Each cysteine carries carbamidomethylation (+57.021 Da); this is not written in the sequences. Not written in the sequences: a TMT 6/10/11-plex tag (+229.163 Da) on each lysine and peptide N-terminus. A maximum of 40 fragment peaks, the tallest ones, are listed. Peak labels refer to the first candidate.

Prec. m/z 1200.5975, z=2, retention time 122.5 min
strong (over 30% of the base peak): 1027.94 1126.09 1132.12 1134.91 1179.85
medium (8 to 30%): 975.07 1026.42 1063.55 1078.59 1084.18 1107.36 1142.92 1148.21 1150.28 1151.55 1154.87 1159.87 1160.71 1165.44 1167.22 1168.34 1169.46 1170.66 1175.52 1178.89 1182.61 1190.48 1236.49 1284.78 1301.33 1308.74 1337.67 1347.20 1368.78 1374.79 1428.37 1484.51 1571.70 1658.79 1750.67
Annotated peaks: 1063.55 = y10 | 1374.79 = y13 +PIT | 1026.42 = b6 | 1236.49 = b8 +PI | 1337.67 = b9 +T | 1571.70 = b11 +FS | 1658.79 = b12 +S
Best candidate: CPDYTCPITFSSPADITIL 0.90
Mass error: +8.9 ppm | Intensity explained: 16% | Bond coverage: 5 of 18 | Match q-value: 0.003 | Protein's organism: Homo sapiens | Peptide ends: one end was not made by the enzyme | Stretches of unproven order: C1-C6, P7-I8, F10-S11, P13-L19

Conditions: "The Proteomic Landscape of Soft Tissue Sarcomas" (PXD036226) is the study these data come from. Taxon: Homo sapiens. Proteins were subjected to digestion with trypsin. Instrument and fragmentation method: Orbitrap Fusion Lumos, CID. The fragment scans are low resolution (about ±0.5 m/z).